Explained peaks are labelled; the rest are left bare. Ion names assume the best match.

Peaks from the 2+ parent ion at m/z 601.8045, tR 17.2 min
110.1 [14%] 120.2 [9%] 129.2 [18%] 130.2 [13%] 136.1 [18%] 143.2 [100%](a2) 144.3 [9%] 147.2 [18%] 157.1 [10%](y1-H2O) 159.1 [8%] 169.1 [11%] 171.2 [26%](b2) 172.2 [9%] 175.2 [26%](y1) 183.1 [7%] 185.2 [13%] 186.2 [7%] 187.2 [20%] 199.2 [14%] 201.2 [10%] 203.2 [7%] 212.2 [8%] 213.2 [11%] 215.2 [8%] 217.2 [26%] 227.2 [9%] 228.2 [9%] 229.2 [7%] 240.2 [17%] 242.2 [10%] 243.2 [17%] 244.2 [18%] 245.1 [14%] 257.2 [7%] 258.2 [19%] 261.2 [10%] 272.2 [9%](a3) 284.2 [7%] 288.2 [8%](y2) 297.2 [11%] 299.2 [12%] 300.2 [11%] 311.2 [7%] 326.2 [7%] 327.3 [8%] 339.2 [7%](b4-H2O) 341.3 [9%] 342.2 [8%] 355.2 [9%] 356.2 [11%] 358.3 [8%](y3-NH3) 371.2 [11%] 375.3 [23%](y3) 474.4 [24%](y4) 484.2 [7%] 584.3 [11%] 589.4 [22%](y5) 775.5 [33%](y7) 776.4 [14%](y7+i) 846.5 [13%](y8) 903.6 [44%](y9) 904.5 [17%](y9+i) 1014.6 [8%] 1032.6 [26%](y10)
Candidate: GIEGAGEDVSIR (99%)
PTMs: none; Elemental formula: C49H83N15O20; Precursor mass error: +0.5 ppm; Bonds covered: 9 of 11; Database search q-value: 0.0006; From protein: NADPH--cytochrome P450 reductase (LOC724870, A0A7M7H363); Location: 251-262; Protein's organism: Apis mellifera

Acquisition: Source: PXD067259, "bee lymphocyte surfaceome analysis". The sample analysed here came from Apis mellifera. Experimental condition: material: hemocytes; extract: cell-surface tryptic shaving peptides. Protease used: trypsin. MS instrument: Orbitrap Exploris 240 | fragmentation: HCD. Expect fragment mass errors of up to 0.5 m/z.